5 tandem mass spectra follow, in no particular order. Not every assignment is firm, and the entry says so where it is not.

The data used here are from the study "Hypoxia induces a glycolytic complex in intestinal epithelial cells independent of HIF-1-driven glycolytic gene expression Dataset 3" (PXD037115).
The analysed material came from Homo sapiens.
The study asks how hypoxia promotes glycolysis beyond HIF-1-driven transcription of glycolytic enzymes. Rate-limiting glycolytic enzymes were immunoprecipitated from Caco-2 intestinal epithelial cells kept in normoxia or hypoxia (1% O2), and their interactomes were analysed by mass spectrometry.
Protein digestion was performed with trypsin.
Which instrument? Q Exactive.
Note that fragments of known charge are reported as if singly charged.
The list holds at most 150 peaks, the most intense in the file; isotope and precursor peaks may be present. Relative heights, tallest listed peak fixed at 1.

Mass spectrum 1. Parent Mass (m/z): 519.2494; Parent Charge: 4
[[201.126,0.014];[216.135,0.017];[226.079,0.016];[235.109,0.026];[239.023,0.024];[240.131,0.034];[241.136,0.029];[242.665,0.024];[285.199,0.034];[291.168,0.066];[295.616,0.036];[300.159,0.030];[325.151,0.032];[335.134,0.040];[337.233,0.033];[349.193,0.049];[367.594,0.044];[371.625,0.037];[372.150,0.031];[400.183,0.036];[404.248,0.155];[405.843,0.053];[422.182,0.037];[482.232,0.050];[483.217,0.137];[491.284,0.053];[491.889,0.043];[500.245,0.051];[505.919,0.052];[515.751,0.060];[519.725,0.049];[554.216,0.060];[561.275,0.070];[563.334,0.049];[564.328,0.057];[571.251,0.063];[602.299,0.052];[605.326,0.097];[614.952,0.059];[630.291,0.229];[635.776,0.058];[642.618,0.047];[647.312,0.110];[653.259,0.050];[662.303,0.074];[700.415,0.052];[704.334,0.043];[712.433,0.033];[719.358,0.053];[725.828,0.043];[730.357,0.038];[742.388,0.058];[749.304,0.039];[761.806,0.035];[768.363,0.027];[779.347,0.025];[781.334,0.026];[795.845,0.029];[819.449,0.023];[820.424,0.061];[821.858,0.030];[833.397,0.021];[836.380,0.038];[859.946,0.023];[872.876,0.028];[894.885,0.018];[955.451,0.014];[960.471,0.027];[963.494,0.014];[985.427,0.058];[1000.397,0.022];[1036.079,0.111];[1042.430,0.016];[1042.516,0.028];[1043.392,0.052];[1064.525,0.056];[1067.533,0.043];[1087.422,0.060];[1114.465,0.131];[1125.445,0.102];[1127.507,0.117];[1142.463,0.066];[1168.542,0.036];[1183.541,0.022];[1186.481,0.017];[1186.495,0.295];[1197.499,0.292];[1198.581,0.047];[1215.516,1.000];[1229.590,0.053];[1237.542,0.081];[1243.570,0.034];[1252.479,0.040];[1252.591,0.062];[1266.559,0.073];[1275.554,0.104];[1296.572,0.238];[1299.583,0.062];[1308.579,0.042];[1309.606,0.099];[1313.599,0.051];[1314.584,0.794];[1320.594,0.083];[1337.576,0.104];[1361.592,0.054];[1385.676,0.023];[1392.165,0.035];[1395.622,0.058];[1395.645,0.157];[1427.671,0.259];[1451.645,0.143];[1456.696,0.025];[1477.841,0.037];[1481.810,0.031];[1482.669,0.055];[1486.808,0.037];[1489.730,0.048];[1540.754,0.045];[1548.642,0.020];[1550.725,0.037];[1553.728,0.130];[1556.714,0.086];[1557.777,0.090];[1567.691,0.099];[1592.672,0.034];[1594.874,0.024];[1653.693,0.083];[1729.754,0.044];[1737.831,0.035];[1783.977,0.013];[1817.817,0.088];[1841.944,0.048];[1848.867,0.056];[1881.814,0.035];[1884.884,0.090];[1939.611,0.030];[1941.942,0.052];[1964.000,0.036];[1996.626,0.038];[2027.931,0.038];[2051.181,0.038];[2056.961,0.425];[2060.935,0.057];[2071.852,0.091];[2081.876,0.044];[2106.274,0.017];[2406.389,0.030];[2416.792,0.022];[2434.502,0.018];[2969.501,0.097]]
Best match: QKGADFLVTEVENGGSLGSK with a calcium ion in place of two protons (+37.947 Da) (unlocalised) (confidence 90%)
What each peak is: 216.135 (y2-H2O); 240.131 (b2-NH3); 291.168 (y3); 404.248 (y4); 482.232 (b5-H2O); 483.217 (b5-NH3); 491.284 (y5); 500.245 (b5); 605.326 (y7); 630.291 (b6-NH3); 647.312 (b6); 719.358 (y8); 742.388 (b7-H2O); 779.347 (y15-NH3++); 836.380 (y16-H2O++); 985.427 (y10); 1114.465 (y11); 1197.499 (y12-H2O); 1215.516 (y12); 1296.572 (y13-H2O); 1314.584 (y13); 1427.671 (y14); 1451.645 (b13-H2O); 1556.714 (y15-H2O); 1653.693 (b16-NH3); 1817.817 (y18)

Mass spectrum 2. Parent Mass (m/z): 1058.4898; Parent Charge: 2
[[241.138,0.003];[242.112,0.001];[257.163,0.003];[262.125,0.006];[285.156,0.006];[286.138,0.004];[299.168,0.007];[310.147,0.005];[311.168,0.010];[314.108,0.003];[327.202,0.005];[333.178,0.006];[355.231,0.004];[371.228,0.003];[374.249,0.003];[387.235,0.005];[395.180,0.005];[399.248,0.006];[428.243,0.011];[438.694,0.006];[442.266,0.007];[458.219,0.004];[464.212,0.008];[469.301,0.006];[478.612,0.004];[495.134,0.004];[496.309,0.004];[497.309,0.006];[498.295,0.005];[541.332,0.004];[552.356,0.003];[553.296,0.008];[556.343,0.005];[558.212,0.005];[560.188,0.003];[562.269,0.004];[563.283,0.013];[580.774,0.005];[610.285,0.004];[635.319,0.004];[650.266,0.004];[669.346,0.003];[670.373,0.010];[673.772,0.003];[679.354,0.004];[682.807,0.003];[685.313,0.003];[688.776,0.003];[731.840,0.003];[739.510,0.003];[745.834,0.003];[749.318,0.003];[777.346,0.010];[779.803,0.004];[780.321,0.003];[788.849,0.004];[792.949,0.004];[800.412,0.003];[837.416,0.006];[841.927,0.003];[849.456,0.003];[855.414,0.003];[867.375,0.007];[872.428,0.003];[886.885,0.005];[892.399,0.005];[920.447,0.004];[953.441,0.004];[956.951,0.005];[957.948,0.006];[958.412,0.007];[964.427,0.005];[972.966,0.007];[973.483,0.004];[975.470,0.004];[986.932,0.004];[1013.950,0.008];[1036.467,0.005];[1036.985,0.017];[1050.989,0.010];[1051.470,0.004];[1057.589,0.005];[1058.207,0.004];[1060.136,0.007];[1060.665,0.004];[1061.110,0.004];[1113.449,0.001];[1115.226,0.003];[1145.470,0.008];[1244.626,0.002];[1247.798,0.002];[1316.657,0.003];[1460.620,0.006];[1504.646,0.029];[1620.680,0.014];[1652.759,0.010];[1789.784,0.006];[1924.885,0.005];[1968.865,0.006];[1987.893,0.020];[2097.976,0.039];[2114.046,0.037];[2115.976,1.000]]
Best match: GAVVGIDLGTTNSC(cam)VAVMEGK, carrying a calcium ion in place of two protons (+37.947 Da) at an undetermined site (confidence 40%); alternatively other (confidence 60%)
What each peak is: 327.202 (b4); 333.178 (y3); 464.212 (y4); 497.309 (b6); 563.283 (y5); 886.885 (y17-NH3++); 1652.759 (b17); 1789.784 (y17); 1987.893 (y19); 2115.976 (parent)

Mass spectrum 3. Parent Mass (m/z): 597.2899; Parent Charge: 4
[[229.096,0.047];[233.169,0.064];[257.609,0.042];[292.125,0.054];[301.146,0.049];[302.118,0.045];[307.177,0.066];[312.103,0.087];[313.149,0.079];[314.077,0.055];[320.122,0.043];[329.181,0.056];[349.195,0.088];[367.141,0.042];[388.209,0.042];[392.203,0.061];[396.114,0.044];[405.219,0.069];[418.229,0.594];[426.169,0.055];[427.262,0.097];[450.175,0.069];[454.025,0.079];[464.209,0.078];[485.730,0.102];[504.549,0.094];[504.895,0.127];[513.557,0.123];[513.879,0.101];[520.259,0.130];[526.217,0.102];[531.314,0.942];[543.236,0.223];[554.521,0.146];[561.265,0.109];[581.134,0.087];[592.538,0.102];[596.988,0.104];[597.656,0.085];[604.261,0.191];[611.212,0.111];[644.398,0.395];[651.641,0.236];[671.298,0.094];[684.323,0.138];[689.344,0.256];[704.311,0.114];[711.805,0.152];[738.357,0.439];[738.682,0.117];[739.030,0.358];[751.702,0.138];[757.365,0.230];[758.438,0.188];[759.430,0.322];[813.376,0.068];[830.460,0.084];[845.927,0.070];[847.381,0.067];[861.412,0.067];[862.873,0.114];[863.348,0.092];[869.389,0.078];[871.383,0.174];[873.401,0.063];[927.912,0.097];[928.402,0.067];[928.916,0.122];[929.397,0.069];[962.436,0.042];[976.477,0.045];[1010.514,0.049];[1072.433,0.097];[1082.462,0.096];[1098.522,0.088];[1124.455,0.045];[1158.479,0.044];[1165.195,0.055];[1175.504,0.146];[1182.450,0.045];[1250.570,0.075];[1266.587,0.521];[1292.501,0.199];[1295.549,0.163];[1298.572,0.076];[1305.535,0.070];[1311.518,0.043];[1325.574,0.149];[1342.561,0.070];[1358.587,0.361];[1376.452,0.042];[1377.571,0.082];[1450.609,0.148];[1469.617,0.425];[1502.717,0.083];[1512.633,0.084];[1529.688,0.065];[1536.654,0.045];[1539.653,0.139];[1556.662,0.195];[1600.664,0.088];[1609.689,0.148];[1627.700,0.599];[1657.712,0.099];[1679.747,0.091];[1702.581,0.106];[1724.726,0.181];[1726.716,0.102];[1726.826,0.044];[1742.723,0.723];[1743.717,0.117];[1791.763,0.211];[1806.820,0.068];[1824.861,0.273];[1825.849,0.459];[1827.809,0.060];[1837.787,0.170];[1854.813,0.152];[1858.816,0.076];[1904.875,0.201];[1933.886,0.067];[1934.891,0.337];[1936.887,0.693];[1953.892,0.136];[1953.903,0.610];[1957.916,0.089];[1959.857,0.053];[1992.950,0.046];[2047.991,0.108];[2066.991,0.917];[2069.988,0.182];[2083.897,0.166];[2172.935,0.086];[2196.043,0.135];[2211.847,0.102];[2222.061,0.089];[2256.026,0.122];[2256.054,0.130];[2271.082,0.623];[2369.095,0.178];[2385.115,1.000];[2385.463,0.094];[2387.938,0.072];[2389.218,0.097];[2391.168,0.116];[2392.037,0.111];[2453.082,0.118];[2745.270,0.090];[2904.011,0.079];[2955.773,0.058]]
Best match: no reliable match

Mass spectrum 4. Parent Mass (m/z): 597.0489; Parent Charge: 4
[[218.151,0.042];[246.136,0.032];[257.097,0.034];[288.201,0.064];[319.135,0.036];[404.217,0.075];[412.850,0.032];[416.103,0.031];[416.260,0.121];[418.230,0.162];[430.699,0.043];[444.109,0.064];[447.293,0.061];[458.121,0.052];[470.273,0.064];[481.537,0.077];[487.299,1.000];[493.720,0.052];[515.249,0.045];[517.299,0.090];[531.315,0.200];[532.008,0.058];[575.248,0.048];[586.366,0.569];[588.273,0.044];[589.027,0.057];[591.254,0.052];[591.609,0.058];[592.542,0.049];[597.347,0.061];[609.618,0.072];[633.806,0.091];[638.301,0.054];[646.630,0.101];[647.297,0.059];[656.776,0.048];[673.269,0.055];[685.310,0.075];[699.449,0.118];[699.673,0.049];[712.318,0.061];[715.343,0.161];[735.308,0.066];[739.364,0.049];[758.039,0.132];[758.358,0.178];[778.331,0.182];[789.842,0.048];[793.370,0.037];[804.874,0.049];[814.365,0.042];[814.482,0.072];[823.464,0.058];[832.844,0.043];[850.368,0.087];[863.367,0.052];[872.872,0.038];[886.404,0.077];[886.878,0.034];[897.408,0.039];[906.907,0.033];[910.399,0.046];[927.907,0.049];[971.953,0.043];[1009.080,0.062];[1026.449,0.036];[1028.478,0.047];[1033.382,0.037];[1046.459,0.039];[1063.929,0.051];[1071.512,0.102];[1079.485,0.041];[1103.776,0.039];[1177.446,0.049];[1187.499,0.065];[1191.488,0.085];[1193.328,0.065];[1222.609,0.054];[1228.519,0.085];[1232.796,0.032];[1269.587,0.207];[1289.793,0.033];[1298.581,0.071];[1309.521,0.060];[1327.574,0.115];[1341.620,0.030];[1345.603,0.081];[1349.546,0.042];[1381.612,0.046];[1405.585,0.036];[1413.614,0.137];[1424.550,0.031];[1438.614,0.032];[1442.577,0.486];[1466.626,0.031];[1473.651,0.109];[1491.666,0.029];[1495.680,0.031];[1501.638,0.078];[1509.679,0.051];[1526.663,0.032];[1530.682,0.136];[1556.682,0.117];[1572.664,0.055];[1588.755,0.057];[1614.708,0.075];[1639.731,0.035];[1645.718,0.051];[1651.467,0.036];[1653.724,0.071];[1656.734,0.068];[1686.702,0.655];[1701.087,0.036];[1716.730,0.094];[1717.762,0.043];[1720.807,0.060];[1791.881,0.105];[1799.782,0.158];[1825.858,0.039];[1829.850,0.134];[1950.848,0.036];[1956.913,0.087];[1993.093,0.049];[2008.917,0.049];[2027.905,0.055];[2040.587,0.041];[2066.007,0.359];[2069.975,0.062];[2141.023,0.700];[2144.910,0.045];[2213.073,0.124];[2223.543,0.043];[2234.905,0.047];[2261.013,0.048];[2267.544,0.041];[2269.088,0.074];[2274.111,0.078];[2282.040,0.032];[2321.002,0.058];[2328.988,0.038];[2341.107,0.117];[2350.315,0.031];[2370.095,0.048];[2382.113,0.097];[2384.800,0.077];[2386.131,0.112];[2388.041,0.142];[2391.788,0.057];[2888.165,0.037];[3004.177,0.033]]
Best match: MLPTIIADNAGYDSADLVAQLR with a potassium ion in place of a proton (+37.956 Da) (unlocalised) (confidence 90%)
What each peak is: 288.201 (y2); 416.260 (y3); 470.273 (y4-NH3); 487.299 (y4); 586.366 (y5); 592.542 (parent-H2O++++); 699.449 (y6); 814.365 (y15-H2O++); 814.482 (y7); 850.368 (y16-NH3++); 906.907 (y17-NH3++); 971.953 (y18++); 1327.574 (y12-H2O); 1345.603 (y12); 1413.614 (b13); 1530.682 (y14); 1645.718 (y15); 1686.702 (b16); 1716.730 (y16); 1799.782 (b17); 1829.850 (y17); 2141.023 (y20)

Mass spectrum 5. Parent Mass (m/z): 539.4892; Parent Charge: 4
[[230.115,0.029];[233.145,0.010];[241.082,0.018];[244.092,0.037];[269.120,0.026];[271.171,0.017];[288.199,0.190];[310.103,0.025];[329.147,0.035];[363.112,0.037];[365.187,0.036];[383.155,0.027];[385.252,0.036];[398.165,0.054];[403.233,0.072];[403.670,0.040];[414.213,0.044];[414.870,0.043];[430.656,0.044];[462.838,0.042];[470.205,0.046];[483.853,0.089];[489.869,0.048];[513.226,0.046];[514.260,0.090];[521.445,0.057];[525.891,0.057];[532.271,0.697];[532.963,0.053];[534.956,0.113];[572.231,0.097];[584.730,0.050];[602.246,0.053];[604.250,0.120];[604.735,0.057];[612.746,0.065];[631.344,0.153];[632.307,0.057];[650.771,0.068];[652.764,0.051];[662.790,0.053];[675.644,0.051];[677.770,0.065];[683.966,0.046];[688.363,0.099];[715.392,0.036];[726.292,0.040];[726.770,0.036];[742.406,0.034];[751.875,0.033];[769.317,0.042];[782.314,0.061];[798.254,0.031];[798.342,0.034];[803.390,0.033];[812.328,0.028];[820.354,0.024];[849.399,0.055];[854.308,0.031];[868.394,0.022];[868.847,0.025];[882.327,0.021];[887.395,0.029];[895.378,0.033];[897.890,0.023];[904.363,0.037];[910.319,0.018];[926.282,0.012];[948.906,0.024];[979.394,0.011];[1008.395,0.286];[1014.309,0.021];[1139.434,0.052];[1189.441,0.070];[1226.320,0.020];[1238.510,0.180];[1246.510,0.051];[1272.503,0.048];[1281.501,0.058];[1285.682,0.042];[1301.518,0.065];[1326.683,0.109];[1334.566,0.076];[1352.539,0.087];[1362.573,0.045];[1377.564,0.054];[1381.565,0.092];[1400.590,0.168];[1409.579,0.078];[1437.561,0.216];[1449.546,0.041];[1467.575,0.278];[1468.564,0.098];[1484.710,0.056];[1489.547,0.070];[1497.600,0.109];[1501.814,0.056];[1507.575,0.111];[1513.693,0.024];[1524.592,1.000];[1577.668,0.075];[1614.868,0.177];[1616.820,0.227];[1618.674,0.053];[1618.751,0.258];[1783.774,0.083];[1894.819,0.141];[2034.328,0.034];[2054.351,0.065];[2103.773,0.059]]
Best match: DQQEAALVDMVNDGVEDLR with a potassium ion in place of a proton (+37.956 Da); the site is not settled (confidence 90%)
What each peak is: 244.092 (b2); 271.171 (y2-NH3); 288.199 (y2); 329.147 (int. QEA); 403.233 (y3); 514.260 (y4-H2O); 532.271 (y4); 572.231 (b5); 631.344 (y5); 650.771 (y11++); 688.363 (y6); 803.390 (y7); 1008.395 (b9); 1139.434 (b10); 1238.510 (b11); 1334.566 (b12-H2O); 1352.539 (b12); 1381.565 (y12-H2O); 1449.546 (b13-H2O); 1467.575 (b13); 1507.575 (b14-NH3); 1524.592 (b14); 1783.774 (y16); 1894.819 (y17-NH3)